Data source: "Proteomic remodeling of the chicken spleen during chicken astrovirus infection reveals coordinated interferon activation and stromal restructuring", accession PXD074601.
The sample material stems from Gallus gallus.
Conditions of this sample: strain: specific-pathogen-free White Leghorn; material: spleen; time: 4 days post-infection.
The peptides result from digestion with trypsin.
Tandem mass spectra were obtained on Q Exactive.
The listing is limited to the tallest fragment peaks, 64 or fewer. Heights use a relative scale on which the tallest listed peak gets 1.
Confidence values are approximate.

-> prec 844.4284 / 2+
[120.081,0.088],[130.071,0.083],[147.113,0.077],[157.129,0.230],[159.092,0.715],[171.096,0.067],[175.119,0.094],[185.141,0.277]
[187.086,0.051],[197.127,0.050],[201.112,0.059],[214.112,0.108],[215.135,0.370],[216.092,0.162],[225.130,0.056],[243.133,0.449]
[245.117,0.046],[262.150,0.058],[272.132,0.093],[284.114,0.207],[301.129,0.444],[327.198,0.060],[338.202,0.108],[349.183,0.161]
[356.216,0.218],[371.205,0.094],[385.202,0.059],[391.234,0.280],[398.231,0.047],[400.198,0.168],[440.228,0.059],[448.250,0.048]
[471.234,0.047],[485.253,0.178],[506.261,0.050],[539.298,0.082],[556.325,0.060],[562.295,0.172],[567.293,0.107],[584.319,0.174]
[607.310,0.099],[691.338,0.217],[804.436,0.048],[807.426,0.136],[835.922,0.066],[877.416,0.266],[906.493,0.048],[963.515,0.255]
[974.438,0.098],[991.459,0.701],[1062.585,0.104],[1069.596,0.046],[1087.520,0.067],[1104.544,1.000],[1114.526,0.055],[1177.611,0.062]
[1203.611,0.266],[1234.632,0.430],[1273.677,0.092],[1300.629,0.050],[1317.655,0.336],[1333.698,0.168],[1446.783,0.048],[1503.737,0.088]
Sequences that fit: {"AIWNVINWENVSSR": "99%"}
Elemental formula: C76H114N22O22
Precursor error: -3.3 ppm
Bonds covered: 12 of 13
Neutral mass: 1686.842 Da
Order taken from the database: A1-I2
Annotation:
  159.09 imm(W)
  175.12 y_1
  262.15 y_2
  301.13 internal WN
  349.18 y_3
  371.21 b_3
  400.20 internal WNV
  448.25 y_4
  485.25 b_4
  556.33 a_5
  562.30 y_5
  567.29 b_5-NH3
  584.32 b_5
  691.34 y_6
  835.92 precursor-NH3^2
  877.42 y_7
  974.44 y_8-NH3
  991.46 y_8
  1087.52 y_9-NH3
  1104.54 y_9
  1203.61 y_10
  1300.63 y_11-NH3
  1317.66 y_11
  1503.74 y_12
Likely co-fragmented peptide: EILVGDVGVTVTDPFK/2 at m/z 844.96, with y_1 147.11, b_2 243.13, b_3 356.22, y_3 391.23, y_4 506.26, y_5 607.31, y_7 807.43, y_8 906.49, y_9 963.52, y_10 1062.59, y_11 1177.61, y_12 1234.63, y_13 1333.70, y_14 1446.78